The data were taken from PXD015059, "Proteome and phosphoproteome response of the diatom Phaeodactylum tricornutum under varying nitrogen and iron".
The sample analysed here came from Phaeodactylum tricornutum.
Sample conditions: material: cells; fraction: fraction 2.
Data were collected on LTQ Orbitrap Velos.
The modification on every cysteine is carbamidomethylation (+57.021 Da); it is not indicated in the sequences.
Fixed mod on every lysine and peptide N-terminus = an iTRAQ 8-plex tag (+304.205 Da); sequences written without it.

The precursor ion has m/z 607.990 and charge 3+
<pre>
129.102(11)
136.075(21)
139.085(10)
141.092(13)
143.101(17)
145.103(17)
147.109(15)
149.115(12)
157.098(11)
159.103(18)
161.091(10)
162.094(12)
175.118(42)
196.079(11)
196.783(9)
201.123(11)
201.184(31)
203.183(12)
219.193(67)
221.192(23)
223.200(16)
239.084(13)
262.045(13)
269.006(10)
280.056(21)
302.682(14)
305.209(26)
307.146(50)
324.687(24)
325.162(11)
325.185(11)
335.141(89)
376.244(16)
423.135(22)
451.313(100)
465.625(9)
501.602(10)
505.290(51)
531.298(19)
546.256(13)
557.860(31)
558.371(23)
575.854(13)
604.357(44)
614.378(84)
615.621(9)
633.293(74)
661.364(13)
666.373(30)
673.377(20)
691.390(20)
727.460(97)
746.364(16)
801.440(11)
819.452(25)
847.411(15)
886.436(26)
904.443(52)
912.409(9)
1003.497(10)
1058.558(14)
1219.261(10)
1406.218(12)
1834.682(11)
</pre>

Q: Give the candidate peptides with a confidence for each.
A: AEVSQVGTISANADR
Confidence: firm, 99%

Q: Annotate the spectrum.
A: 175.118 y1+, 546.256 y5+, 633.293 y6+, 746.364 y7+, 847.411 y8+, 904.443 y9+, 1003.497 y10+, 376.244 b1+, 505.290 b2+, 604.357 b3+, 691.390 b4+, 819.452 b5+, 886.436 y9-H2O+, 673.377 b4-H2O+, 801.440 b5-H2O+, 1058.558 b8-H2O+, 305.209 intact tag

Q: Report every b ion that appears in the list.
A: b1, b2, b3, b4 and b5.

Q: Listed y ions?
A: y1, y5, y6, y7, y8, y9 and y10.

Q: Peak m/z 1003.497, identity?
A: You are looking at y10+ at m/z 1003.497, which corresponds to the last 10 residues (VGTISANADR), charge 1+.